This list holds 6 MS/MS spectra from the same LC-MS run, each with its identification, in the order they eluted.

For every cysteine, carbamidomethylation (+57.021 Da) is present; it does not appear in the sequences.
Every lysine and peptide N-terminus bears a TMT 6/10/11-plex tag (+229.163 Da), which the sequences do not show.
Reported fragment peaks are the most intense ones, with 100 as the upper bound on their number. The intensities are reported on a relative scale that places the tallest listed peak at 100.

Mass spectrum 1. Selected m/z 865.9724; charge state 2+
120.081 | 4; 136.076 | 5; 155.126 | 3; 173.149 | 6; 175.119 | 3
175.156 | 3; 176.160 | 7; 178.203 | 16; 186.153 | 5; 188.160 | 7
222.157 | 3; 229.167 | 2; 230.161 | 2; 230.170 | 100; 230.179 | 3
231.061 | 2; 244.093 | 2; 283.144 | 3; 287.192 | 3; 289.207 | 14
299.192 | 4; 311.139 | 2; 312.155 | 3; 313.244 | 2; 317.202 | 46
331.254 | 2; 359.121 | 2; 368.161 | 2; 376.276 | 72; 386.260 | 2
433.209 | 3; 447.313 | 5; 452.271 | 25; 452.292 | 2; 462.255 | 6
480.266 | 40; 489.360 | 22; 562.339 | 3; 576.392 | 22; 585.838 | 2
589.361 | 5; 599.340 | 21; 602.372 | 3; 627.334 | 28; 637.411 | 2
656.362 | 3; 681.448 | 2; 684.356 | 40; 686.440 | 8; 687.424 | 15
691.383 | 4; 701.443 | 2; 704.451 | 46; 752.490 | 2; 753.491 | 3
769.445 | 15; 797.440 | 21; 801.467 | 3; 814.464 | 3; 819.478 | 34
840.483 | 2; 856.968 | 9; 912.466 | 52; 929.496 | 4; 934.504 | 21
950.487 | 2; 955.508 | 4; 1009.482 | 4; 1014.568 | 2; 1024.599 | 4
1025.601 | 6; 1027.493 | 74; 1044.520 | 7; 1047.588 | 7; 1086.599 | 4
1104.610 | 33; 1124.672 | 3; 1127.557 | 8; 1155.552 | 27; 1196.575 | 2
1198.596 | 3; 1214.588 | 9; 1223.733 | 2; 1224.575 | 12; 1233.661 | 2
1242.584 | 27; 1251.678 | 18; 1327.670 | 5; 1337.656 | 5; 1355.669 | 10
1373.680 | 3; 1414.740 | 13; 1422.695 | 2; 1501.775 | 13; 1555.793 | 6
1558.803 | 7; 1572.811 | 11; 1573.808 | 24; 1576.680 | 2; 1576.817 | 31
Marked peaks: y1 +K (376.276), y2 +I (489.360), y3 +S (576.392), y4 +Q (704.451), y5 +D (819.478), y6 +D (934.504), y7 +L (1047.588), y8 +G (1104.610), y9 +F (1251.678), y10 +Y (1414.740), b1 +S (317.202), b2 +Y (480.266), b3 +F (627.334), b4 +G (684.356), b5 +L (797.440), b6 +D (912.466), b7 +D (1027.493), b8 +Q (1155.552), b9 +S (1242.584), b10 +I (1355.669), y4-H2O (686.440), y4-NH3 (687.424), y5-H2O (801.467), y8-H2O (1086.599), y9-H2O (1233.661), b2-H2O (462.255), b7-H2O (1009.482), b9-H2O (1224.575), b10-H2O (1337.656), a1 (289.207), a2 (452.271), a3 (599.340), a4 (656.362), a5 (769.445), a8 (1127.557), a9 (1214.588), a10 (1327.670), precursor-H2O²⁺ (856.968), internal DD (231.061), internal DQ (244.093), internal YF-CO (283.144), internal YF (311.139), internal DDQ (359.121), internal YFG (368.161), internal FGLD (433.209), imm F (120.081), imm Y (136.076), intact tag (230.170)
What it could be:
1) SYFGLDDQSIK [99%]

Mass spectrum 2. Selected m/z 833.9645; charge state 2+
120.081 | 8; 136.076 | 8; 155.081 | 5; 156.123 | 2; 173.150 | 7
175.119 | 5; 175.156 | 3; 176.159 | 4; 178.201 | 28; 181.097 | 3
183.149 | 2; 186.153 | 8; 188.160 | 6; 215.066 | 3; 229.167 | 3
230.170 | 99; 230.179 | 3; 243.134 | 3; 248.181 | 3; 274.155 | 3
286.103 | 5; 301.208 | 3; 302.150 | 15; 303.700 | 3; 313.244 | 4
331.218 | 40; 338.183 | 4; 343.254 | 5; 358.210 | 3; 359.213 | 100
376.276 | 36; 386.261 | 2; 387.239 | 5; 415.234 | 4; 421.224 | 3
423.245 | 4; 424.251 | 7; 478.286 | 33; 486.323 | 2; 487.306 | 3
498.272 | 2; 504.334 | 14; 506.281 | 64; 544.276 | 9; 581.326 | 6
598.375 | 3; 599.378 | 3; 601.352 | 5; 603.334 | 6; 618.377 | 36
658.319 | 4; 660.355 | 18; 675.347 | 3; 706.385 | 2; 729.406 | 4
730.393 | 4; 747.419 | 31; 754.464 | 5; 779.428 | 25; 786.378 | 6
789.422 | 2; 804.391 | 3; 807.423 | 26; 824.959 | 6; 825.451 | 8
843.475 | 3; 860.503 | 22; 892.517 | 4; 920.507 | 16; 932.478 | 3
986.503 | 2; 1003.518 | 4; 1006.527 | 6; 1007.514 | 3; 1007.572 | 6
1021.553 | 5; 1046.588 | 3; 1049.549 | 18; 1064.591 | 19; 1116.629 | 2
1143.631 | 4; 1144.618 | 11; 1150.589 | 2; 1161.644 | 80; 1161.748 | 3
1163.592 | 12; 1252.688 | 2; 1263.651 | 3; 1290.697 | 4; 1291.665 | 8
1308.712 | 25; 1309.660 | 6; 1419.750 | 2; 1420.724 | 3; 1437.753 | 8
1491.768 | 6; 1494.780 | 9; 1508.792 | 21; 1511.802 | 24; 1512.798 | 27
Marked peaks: y1 +K (376.276), y2 +Q (504.334), y3 +N (618.377), y4 +E (747.419), y5 +L (860.503), y6 +F (1007.572), y7 +G (1064.591), y8 +P (1161.644), y8²⁺ (581.326), y9 +F (1308.712), b1 +E (359.213), b2 +F (506.281), b3 +P (603.334), b4 +G (660.355), b5 +F (807.423), b6 +L (920.507), b7 +E (1049.549), b8 +N (1163.592), y2-H2O (486.323), y2-NH3 (487.306), y3-NH3 (601.352), y4-H2O (729.406), y4-NH3 (730.393), y5-NH3 (843.475), y7-H2O (1046.588), y8-H2O (1143.631), y8-NH3 (1144.618), y9-H2O (1290.697), a1 (331.218), a2 (478.286), a5 (779.428), a6 (892.517), a7 (1021.553), precursor-H2O²⁺ (824.959), precursor-NH3²⁺ (825.451), internal PG (155.081), internal LE (243.134), internal FPG (302.150), internal PGFL (415.234), internal PGFLE (544.276), internal PGFLEN (658.319), imm F (120.081), intact tag (230.170)
What it could be:
1) EFPGFLENQK [99%]

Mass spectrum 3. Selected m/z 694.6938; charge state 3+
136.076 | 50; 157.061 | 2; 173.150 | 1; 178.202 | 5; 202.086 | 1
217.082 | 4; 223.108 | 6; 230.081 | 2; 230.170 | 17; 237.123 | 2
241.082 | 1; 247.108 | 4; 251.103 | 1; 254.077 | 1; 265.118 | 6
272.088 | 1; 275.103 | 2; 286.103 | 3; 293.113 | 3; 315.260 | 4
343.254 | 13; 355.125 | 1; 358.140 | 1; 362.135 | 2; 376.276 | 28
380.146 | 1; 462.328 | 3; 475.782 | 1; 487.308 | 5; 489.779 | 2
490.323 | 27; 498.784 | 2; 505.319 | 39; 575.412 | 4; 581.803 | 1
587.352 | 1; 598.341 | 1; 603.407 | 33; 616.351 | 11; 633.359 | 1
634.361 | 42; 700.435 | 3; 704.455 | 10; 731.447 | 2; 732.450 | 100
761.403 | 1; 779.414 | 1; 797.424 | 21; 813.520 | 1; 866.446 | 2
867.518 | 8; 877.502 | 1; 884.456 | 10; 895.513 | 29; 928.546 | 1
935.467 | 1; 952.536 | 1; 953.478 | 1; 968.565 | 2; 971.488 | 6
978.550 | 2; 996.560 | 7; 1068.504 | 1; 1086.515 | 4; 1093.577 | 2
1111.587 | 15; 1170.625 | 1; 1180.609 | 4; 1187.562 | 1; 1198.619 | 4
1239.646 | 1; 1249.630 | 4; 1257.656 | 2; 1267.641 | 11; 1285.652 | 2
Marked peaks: y1 +K (376.276), y2 +E (505.319), y3 +E (634.361), y4 +Y (797.424), y5 +S (884.456), y6 +S (971.488), y7 +D (1086.515), y8 +T (1187.562), b1 +L (343.254), b2 +F (490.323), b3 +L (603.407), b4 +E (732.450), b5 +Y (895.513), b6 +T (996.560), b7 +D (1111.587), b8 +S (1198.619), b9 +S (1285.652), y2-H2O (487.308), y3-H2O (616.351), y4-H2O (779.414), y5-H2O (866.446), y6-H2O (953.478), y7-H2O (1068.504), b5-H2O (877.502), b6-H2O (978.550), b7-H2O (1093.577), b8-H2O (1180.609), b9-H2O (1267.641), a1 (315.260), a2 (462.328), a3 (575.412), a4 (704.455), a5 (867.518), a6 (968.565), a8 (1170.625), a9 (1257.656), internal TD (217.082), internal SY-CO (223.108), internal YT-CO (237.123), internal YT-H2O (247.108), internal SY (251.103), internal YT (265.118), internal EY-H2O (275.103), internal EY (293.113), internal YTD-H2O (362.135), internal YTD (380.146), imm Y (136.076), intact tag (230.170)
What it could be:
1) LFLEYTDSSYEEK [99%]

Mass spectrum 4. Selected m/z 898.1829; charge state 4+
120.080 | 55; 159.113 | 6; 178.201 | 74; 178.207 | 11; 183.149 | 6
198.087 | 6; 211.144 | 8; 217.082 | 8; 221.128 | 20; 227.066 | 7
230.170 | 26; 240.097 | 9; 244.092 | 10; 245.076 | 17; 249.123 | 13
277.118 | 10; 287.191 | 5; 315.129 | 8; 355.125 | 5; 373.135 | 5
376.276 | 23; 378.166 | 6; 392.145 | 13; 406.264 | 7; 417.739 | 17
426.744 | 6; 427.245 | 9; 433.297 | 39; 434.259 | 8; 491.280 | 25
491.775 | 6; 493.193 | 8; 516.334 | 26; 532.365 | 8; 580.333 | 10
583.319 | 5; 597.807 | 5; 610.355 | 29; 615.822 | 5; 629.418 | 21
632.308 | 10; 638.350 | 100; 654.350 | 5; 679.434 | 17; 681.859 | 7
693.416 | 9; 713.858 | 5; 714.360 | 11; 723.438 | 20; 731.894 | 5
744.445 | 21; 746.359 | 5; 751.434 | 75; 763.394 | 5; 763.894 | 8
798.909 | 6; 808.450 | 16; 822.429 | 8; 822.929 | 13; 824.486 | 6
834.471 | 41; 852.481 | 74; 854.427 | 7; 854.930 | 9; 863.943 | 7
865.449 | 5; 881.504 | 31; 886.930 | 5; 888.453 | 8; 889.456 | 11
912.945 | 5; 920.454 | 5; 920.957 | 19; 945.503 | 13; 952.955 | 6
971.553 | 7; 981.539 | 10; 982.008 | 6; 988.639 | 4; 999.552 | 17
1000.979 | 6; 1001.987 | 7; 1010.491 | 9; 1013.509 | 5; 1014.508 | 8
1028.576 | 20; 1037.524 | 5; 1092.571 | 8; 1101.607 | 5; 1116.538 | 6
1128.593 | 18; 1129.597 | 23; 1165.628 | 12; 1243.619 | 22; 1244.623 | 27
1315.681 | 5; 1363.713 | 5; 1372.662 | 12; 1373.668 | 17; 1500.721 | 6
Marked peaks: y1 +K (376.276), y2 +G (433.297), y3 +M[Oxidation] (580.333), y4 +I (693.416), y5 +D (808.450), y6 +H (945.503), y7 +F (1092.571), y15²⁺ (1001.987), b1 +G (287.191), b2 +F (434.259), b3 +G (491.280), b4 +F (638.350), b5 +I (751.434), b6 +T (852.481), b7 +F (999.552), b8 +E (1128.593), b9 +D (1243.619), b10 +E (1372.662), b11 +Q (1500.721), y3-CH4SO (516.334), y4-CH4SO (629.418), y5-CH4SO (744.445), y6-CH4SO (881.504), y7-CH4SO (1028.576), y8-CH4SO (1165.628), b6-H2O (834.471), b7-H2O (981.539), a2 (406.264), a4 (610.355), a5 (723.438), a6 (824.486), a7 (971.553), internal ED-CO (217.082), internal TF-CO (221.128), internal ED-H2O (227.066), internal DQ (244.092), internal ED (245.076), internal TF (249.123), internal FE (277.118), internal DQA (315.129), internal DEQ-H2O (355.125), internal DEQ (373.135), internal TFE (378.166), internal FED (392.145), internal TFED (493.193), imm F (120.080), intact tag (230.170), b8 M+1 (1129.597), b9 M+1 (1244.623), b10 M+1 (1373.668)
What it could be:
1) GFGFITFEDEQSVDQAVNM[Oxidation]HFHDIM[Oxidation]GK [99%]
Probably mixed in: GSEEPPVFLEIHYM[Oxidation]GSPNATEAPLVFVGK (4+), giving y3 (532.365), b4 (632.308), y4 (679.434), y7 (988.639)

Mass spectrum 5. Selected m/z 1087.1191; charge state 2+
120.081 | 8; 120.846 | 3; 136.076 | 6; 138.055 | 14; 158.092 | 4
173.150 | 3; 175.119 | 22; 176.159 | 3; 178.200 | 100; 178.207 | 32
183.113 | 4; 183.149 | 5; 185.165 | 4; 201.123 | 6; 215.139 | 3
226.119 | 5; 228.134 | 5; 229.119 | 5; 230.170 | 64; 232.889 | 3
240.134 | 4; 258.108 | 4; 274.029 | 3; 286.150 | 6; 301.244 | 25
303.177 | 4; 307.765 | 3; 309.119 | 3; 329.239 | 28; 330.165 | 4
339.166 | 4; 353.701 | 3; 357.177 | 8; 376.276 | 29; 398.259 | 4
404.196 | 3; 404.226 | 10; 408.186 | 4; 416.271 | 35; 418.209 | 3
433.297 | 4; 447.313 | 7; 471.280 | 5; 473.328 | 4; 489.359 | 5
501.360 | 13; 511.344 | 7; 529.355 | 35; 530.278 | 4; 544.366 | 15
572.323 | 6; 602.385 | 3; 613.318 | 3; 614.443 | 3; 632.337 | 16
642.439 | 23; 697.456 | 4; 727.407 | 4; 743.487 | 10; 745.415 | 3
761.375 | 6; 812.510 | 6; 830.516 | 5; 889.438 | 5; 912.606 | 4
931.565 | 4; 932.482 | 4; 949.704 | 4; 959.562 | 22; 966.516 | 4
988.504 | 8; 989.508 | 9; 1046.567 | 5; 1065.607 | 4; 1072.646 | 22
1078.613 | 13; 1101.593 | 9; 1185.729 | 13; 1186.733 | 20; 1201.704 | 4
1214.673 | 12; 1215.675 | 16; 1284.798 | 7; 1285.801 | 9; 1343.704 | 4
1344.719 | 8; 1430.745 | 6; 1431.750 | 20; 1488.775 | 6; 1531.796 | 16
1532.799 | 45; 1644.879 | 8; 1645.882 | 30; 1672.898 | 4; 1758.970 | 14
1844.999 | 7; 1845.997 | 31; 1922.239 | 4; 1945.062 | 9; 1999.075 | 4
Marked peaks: y1 +R (175.119), y2 +Q (303.177), y3 +T (404.226), y5 +VE (632.337), y6 +E (761.375), y7 +Q (889.438), y8 +V (988.504), y9 +I (1101.593), y10 +L (1214.673), y12 +SE (1430.745), y13 +T (1531.796), y14 +I (1644.879), y16 +SL (1844.999), b1 +V (329.239), b2 +S (416.271), b3 +L (529.355), b4 +I (642.439), b5 +T (743.487), b6 +S (830.516), b7 +E (959.562), b8 +L (1072.646), b9 +I (1185.729), b10 +V (1284.798), y1-NH3 (158.092), y2-NH3 (286.150), b2-H2O (398.259), b3-H2O (511.344), b6-H2O (812.510), a1 (301.244), a3 (501.360), a4 (614.443), a7 (931.565), precursor-NH3²⁺ (1078.613), internal SEL (330.165), internal VQE-H2O (339.166), internal VQE (357.177), intact tag (230.170), y8 M+1 (989.508), y10 M+1 (1215.675), b10 M+1 (1285.801)
What it could be:
1) VSLITSELIVQEVETQR [99%]

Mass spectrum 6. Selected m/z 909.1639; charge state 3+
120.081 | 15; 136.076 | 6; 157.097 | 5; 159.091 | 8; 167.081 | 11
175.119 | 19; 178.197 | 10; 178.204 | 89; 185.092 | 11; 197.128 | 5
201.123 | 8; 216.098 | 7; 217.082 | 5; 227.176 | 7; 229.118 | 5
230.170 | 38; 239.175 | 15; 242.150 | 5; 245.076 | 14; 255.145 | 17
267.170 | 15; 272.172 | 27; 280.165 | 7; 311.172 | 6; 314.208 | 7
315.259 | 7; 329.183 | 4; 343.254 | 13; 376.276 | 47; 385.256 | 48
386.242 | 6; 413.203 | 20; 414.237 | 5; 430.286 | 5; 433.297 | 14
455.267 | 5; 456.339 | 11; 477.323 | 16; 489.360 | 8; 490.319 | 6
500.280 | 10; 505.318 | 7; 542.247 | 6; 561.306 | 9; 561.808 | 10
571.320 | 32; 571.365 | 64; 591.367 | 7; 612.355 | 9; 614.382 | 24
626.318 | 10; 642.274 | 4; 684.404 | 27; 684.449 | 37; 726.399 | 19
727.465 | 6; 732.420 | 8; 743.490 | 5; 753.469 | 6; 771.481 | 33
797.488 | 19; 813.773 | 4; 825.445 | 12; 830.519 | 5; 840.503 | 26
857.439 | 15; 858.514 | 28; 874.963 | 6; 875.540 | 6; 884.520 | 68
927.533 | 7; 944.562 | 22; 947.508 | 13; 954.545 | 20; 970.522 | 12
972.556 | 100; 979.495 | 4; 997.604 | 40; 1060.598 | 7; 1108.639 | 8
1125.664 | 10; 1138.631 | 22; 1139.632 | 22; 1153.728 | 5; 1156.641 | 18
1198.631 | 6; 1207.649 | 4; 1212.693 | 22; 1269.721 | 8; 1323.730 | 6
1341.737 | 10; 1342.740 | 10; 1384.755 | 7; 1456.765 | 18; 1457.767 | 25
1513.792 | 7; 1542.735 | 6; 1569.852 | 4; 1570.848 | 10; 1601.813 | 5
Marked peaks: y1 +R (175.119), y2 +P (272.172), y3 +L (385.256), y4 +D (500.280), y5 +A (571.320), y6 +I (684.404), y7 +L (797.488), y8 +S (884.520), y9 +L (997.604), y10 +Q (1125.664), y11 +S (1212.693), y12 +E (1341.737), y13 +D (1456.765), y14 +I (1569.852), b1 +L (343.254), b2 +L (456.339), b3 +D (571.365), b4 +L (684.449), b5 +S (771.481), b6 +S (858.514), b7 +N (972.556), b9 +PS (1156.641), b10 +I (1269.721), b11 +D (1384.755), b12 +E (1513.792), y2-NH3 (255.145), y10-NH3 (1108.639), y12-H2O (1323.730), b5-H2O (753.469), b6-H2O (840.503), b7-H2O (954.545), b9-H2O (1138.631), a1 (315.259), a5 (743.490), a6 (830.519), a7 (944.562), internal PS-CO (157.097), internal PS-H2O (167.081), internal PS (185.092), internal LS (201.123), internal SQ (216.098), internal ES (217.082), internal LI (227.176), internal LD (229.118), internal QL (242.150), internal DE (245.076), internal SQL-H2O (311.172), internal LSL (314.208), internal SQL (329.183), internal PSID (413.203), internal PSIDE (542.247), intact tag (230.170), b9-H2O M+1 (1139.632), y12 M+1 (1342.740), y13 M+1 (1457.767)
What it could be:
1) LLDLSSNPSIDESQLSLIADLPR [99%]

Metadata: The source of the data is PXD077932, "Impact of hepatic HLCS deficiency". The sample derives from Mus musculus. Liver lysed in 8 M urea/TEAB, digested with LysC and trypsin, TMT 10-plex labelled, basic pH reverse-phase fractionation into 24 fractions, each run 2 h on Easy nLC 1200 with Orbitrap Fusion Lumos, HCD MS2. Conditions of this sample: run type: fraction series; material: liver; genotype: Hlcs floxed; time: 24 h fasted; tmt mix: eGFP-injected control and iCre-injected Hlcs liver knockout; fraction: 6. The proteins were cleaved with trypsin. Setup: Orbitrap Fusion Lumos, HCD.